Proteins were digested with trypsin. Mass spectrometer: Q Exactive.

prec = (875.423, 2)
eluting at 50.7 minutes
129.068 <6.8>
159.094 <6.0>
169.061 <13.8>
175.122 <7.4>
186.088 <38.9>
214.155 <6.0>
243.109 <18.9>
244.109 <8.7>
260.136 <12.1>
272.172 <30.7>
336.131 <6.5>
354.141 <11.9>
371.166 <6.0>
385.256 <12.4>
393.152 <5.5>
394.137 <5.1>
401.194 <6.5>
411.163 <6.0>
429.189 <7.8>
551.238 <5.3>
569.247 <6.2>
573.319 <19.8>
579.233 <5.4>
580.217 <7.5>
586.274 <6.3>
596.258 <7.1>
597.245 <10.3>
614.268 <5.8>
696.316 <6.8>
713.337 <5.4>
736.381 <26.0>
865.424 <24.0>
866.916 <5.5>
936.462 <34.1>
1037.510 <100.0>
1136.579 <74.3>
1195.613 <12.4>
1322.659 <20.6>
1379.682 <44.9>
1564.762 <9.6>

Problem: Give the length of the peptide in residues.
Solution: Residues: 16.

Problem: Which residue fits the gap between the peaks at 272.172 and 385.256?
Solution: With a residue mass of 113.084, leucine or isoleucine (L/I) matches the gap of 113.084.

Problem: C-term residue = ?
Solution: R = arginine.

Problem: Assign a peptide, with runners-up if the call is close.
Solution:
- GQGQGWVTAEYGMLPR, 99%

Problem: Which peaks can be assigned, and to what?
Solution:
  159.094 imm W
  169.061 b2-17
  175.122 y1
  186.088 b2
  243.109 b3
  244.109 int GW
  272.172 y2
  354.141 b4-17
  371.166 b4
  385.256 y3
  411.163 b5-17
  429.189 int GQGW
  573.319 y5
  586.274 a6
  596.258 b6-18
  597.245 b6-17
  614.268 b6
  696.316 b7-17
  713.337 b7
  736.381 y6
  865.424 y7
  866.916 prec-17^2
  936.462 y8
  1037.510 y9
  1136.579 y10
  1322.659 y11
  1379.682 y12
  1564.762 y14